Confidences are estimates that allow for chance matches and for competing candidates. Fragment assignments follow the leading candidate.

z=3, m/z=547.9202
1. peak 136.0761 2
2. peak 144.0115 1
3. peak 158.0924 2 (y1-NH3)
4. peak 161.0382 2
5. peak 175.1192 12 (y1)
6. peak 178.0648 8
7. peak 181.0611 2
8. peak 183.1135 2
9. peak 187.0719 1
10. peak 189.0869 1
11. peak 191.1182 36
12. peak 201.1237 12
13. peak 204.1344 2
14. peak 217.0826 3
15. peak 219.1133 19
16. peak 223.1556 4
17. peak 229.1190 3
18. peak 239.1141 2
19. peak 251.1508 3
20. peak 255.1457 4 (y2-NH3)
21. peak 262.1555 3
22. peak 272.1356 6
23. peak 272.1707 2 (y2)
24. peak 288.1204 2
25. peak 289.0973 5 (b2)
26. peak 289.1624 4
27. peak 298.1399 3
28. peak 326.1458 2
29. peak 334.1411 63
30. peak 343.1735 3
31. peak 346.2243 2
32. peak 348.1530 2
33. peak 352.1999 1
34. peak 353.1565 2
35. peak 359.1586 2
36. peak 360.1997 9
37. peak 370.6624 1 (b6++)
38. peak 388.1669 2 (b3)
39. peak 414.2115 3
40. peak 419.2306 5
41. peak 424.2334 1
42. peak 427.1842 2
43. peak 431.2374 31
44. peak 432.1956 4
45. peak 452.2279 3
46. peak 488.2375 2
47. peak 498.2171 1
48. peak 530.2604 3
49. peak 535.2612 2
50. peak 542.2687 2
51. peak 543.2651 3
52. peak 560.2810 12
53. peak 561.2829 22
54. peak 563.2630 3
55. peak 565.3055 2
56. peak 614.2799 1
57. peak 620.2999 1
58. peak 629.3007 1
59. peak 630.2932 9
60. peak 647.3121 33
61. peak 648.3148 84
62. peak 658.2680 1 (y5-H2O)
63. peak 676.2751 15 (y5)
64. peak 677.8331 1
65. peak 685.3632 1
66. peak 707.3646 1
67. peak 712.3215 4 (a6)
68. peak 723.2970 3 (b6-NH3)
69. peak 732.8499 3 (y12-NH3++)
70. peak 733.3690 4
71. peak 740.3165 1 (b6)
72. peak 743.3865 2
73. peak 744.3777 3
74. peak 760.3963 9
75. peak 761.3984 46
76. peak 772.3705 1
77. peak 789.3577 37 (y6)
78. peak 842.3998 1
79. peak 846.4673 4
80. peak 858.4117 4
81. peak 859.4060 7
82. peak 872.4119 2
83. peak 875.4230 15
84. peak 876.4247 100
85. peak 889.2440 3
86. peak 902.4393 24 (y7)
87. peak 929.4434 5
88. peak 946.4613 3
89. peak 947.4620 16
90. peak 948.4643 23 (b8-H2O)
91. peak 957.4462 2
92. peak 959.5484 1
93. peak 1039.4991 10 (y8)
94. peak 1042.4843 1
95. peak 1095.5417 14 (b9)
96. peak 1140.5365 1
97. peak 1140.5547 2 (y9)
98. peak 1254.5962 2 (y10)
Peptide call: C[Carbamidomethyl]QVNTHIIEDC[Carbamidomethyl]PR, probability 99%
Mods: carbamidomethylation on C1 and carbamidomethylation on C11
Elemental formula: C66H108N22O23S2
Calculated monoisotopic mass: 1640.7399 Da
Mass error: -0.7 ppm
Share of listed intensity explained: 20%
Bonds covered: 10 of 12
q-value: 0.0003
Measured neutral mass: 1640.739 Da

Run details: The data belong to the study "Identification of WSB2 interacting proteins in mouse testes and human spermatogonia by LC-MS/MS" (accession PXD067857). The study covers Homo sapiens and Mus musculus. Digested with trypsin. MS instrument: Orbitrap Fusion Lumos. Note that fragments of known charge are reported as if singly charged.